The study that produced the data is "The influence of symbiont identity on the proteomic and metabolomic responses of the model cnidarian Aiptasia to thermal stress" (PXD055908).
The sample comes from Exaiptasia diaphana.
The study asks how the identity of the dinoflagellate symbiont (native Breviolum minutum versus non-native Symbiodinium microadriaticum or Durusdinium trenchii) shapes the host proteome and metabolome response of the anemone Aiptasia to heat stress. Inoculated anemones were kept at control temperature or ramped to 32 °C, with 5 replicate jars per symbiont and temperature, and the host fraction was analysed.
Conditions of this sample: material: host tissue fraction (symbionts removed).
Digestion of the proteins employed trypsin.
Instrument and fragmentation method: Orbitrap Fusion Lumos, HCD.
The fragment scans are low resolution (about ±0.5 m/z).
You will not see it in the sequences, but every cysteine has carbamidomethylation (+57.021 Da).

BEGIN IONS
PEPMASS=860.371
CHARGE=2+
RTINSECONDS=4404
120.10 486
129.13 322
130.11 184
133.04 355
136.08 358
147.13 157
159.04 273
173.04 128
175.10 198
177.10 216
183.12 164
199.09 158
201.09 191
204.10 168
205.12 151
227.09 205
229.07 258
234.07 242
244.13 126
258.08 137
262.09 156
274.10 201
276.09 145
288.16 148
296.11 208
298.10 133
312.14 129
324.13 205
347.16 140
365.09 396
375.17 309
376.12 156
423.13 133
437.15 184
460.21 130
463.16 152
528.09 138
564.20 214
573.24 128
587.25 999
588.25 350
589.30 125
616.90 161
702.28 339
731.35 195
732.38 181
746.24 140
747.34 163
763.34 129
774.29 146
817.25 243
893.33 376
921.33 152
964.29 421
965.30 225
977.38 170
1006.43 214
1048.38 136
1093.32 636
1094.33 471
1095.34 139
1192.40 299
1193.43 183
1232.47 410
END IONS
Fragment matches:
mz,ion
175.10,y_1+
288.16,y_2+
375.17,y_3+
587.25,y_5+
702.28,y_6+
817.25,y_7+
964.29,y_8+
1093.32,y_9+
1192.40,y_10+
365.09,b_3+
528.09,b_4+
177.10,a_2+
120.10,imm F
136.08,imm Y
588.25,y_5+ iso1
965.30,y_8+ iso1
1094.33,y_9+ iso1
1193.43,y_10+ iso1
Suggested sequence: GFCYVEFDDPDSLR
Est. probability: 99%
Also possible: none in contention
Modifications: only the fixed ones; Formula: C76H106N18O26S; Calculated monoisotopic mass: 1718.7246 Da; Explained intensity: 43%; Cleavages seen: 10 of 13; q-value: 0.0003; Observed mass: 1718.727 Da; Order taken from the database: G1-C3, P10-D11